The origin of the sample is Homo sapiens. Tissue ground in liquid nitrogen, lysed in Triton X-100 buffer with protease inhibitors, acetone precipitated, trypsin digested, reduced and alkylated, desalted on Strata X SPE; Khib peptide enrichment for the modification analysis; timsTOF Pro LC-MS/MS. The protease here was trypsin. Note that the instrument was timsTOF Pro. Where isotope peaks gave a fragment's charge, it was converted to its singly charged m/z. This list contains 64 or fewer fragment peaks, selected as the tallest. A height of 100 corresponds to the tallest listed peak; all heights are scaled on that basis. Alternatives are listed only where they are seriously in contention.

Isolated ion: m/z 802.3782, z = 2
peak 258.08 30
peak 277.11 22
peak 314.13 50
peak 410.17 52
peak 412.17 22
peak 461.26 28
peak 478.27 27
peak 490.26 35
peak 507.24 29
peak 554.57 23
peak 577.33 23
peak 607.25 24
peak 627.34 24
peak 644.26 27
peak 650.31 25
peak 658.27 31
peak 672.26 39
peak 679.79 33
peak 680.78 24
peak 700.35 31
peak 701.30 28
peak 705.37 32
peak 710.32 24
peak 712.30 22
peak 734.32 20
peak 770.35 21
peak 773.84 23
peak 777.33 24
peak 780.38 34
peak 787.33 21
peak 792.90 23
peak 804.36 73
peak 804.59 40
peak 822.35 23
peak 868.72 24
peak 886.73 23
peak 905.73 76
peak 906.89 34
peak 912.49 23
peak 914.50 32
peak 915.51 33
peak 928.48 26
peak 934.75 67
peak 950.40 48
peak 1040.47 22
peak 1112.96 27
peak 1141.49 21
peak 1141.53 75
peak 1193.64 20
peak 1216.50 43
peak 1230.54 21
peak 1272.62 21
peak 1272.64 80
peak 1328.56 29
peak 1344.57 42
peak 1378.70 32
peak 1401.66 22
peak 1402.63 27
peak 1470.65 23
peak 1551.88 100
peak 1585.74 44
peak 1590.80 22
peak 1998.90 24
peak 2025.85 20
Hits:
- TTESQEETVVMSLK + a sodium ion in place of a proton (+21.982 Da) (site open) | weak
Identified fragments: 314.13 [b3-H2O]; 478.27 [y4]; 577.33 [y5]; 658.27 [b6-H2O]; 928.48 [y8]; 1272.62 [y11]; 1344.57 [b12]; 1401.66 [y12]